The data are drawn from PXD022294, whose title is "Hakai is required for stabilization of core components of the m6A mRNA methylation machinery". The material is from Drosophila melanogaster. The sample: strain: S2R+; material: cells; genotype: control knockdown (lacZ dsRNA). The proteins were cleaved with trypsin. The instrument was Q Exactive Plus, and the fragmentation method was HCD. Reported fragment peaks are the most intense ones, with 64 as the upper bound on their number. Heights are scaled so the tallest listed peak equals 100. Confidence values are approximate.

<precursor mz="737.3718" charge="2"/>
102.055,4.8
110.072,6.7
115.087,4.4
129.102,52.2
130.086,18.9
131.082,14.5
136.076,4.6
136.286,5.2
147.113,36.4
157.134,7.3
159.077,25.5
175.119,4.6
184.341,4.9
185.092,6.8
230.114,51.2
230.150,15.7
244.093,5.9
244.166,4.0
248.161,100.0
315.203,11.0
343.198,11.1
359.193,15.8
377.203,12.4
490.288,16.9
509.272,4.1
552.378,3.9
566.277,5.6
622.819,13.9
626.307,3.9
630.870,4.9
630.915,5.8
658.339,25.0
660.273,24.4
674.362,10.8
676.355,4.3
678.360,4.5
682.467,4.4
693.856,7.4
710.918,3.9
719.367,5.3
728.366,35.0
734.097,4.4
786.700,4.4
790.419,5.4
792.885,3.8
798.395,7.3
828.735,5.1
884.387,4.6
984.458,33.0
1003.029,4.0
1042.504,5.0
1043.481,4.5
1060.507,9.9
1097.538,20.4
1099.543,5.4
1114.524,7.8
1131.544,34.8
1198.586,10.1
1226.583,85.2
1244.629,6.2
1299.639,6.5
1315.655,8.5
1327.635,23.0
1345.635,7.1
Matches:
* SAAIAC[+125.0477]RGEIETK	99%
Chemical formula: C61H104N18O22S; Calculated mass: 1472.7293 Da; Explained intensity: 80%; Bonds covered: 10 of 12; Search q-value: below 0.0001; Protein match: Calcium-transporting ATPase sarcoplasmic/endoplasmic reticulum type (SERCA, P22700); Position in protein: 466-478; Neutral mass: 1472.729 Da; Stretches of unproven order: C6-R7, G8-E9
Matched peaks: {"y1": 147.113, "y2": 248.161, "y3": 377.203, "y4": 490.288, "y6": 676.355, "y8": 1060.507, "y9": 1131.544, "y9++": 566.277, "y10": 1244.629, "y10++": 622.819, "y11++": 658.339, "y12++": 693.856, "b2": 159.077, "b3": 230.114, "b4": 343.198, "b7": 798.395, "b9": 984.458, "b10": 1097.538, "b11": 1226.583, "b12": 1327.635, "y1-H2O": 129.102, "y1-NH3": 130.086, "y2-H2O": 230.150, "y3-H2O": 359.193, "y8-H2O": 1042.504, "y8-NH3": 1043.481, "y9-NH3": 1114.524, "a2": 131.082, "a4": 315.203, "a11": 1198.586, "a12": 1299.639, "parent-H2O++": 728.366, "imm(E)": 102.055}